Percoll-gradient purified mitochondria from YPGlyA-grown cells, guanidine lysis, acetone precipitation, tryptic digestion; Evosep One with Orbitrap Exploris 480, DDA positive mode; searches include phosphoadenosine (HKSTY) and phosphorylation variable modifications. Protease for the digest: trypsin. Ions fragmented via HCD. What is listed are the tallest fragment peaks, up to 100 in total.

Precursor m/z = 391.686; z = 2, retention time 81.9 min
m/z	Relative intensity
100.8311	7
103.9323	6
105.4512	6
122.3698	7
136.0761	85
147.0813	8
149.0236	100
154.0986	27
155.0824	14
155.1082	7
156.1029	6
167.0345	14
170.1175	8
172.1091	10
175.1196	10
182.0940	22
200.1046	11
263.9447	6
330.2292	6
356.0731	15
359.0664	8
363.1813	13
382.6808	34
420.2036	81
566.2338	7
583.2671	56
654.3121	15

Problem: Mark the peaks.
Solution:
* 136.0761 = imm. Y
* 172.1091 = a2
* 175.1196 = y1
* 182.0940 = b2-H2O
* 200.1046 = b2
* 363.1813 = y3
* 382.6808 = prec-H2O++
* 420.2036 = y4
* 583.2671 = y5

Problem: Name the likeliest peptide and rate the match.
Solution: QAYGGMR [99%]

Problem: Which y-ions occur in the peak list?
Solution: y1, y3, y4 and y5.

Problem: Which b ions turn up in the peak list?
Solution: b2.

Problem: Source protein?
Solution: Citrate synthase, mitochondrial (CIT1, P00890), residues 79 to 85.